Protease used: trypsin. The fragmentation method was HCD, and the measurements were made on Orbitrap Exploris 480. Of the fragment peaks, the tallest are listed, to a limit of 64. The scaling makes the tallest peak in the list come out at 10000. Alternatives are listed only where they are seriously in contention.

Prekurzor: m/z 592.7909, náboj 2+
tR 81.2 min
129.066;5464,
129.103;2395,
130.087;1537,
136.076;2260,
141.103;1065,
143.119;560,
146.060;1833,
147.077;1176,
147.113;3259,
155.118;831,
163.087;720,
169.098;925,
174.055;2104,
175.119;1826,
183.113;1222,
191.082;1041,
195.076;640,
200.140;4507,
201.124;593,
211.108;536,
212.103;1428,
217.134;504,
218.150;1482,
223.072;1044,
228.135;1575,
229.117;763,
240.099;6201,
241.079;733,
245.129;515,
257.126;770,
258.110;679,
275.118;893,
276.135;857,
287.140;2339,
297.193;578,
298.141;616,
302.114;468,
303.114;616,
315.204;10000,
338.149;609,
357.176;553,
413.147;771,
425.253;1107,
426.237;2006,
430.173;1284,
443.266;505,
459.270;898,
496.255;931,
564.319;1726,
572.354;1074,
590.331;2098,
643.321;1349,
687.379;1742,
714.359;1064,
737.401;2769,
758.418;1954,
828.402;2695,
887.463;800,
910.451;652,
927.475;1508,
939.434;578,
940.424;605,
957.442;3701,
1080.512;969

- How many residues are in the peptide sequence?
  10 residues.

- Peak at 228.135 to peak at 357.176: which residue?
  The gap comes to 129.041. The residue that fits is glutamate (E), residue mass 129.043.

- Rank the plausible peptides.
  NLENAFSSFR
Match confidence: 99%

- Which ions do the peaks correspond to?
  * 175.119 = y1
* 496.255 = y4
* 643.321 = y5
* 714.359 = y6
* 828.402 = y7
* 957.442 = y8
* 228.135 = b2
* 357.176 = b3
* 939.434 = y8-H2O
* 940.424 = y8-NH3
* 211.108 = b2-NH3
* 200.140 = a2

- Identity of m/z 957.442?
  At m/z 957.442: y8, corresponding to the last 8 residues (ENAFSSFR), charge 1+.

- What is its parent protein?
  Peroxisomal membrane protein 11B (A0A8R2AI45), residues 47 to 56.

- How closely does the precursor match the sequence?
  Expected m/z 592.7884; deviation +4.3 ppm.

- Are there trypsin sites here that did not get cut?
  None were missed.